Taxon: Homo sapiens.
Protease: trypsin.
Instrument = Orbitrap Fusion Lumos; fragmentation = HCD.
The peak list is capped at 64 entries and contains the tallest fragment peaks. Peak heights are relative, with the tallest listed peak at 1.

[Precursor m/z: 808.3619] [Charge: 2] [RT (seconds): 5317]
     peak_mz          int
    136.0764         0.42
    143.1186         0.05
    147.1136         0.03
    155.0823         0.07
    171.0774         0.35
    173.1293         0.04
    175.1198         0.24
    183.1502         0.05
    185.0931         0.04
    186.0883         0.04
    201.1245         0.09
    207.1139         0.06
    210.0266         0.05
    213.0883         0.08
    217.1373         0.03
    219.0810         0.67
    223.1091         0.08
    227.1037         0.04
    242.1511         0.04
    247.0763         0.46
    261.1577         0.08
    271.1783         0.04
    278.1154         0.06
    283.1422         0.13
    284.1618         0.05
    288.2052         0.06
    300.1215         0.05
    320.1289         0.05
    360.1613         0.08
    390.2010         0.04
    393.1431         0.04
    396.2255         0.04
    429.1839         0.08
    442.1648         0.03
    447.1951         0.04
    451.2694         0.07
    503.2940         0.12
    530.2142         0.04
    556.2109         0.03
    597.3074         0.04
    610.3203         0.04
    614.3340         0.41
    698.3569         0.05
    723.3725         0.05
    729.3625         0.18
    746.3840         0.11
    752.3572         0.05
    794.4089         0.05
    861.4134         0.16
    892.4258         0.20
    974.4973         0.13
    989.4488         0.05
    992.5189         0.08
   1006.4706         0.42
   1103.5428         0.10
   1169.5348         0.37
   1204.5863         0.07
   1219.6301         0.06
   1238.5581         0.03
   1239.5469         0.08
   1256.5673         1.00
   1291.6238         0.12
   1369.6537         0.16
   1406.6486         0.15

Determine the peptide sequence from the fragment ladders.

Precursor at m/z 808.3619 and 2+, hence neutral mass 1614.709 Da.

For the y series, read from the C-terminus and start from water plus a proton (19.018):
y1 175.1198: +156.1020 = R
y2 288.2052: +113.0854 = L/I
y3 451.2694: +163.0642 = Y
y4 614.3340: +163.0646 = Y
y5 729.3625: +115.0285 = D
y6 892.4258: +163.0633 = Y
y7 1006.4706: +114.0448 = N
y8 1169.5348: +163.0642 = Y
y9 1256.5673: +87.0325 = S
y10 1369.6537: +113.0864 = L/I
The gap from the last y ion to the whole peptide (MH+) is 246.06, which corresponds to a gap that may be D + M (this step gives no order)

b ladder, starting at 1.007 for a proton, read from the N-terminus:
b2 247.0763: +246.0690 = a gap that may be D + M (this step gives no order)
b3 360.1613: +113.0850 = L/I
b4 447.1951: +87.0338 = S

These singly charged ions give only part of the sequence: [246.0690]LSYNYDYYLR. Any L could be I.

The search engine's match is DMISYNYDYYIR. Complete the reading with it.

The gap of 246.0690 is DM, calculated 246.067.
Its calculated mass is 1614.702 Da, and the precursor gives 1614.709.

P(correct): 99%
Ions assigned:
175.12	y1
288.21	y2
451.27	y3
614.33	y4
729.36	y5
892.43	y6
1006.47	y7
1169.53	y8
1256.57	y9
1369.65	y10
247.08	b2
360.16	b3
447.20	b4
271.18	y2-NH3
597.31	y4-NH3
989.45	y7-NH3
1238.56	y9-H2O
1239.55	y9-NH3
429.18	b4-H2O
219.08	a2
173.13	internal IS-CO
201.12	internal IS
278.12	internal YN
393.14	internal NYD
442.16	internal YDY
556.21	internal YNYD
136.08	imm Y